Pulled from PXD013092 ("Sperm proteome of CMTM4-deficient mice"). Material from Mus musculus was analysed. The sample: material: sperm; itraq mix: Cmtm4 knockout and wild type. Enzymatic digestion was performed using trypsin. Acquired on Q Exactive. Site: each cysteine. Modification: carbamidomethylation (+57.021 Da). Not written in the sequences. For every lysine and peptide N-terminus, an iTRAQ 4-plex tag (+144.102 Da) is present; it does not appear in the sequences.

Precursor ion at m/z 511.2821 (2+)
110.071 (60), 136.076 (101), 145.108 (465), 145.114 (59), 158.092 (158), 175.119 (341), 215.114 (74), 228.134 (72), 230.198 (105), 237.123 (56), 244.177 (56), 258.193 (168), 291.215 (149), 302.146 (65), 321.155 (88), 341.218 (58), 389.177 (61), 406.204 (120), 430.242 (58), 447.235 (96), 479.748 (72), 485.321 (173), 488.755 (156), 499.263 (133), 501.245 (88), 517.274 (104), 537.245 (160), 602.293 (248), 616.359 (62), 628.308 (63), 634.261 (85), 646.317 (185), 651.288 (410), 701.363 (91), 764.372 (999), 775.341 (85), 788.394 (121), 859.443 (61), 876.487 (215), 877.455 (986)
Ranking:
* ILNMSSGR (prob. 99%)
Precursor error: -1.1 ppm; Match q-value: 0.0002; Taxon: Mus musculus
Marked peaks: 764.372 is y7 | 145.108 is intact tag | 651.288 is y6 | 175.119 is y1 | 485.321 is b3 | 258.193 is b1 | 537.245 is y5 | 158.092 is y1-NH3 | 406.204 is y4 | 230.198 is a1 | 634.261 is y6-NH3 | 215.114 is y2-NH3 | 228.134 is internal LN | 302.146 is y3-NH3 | 616.359 is b4 | 389.177 is y4-NH3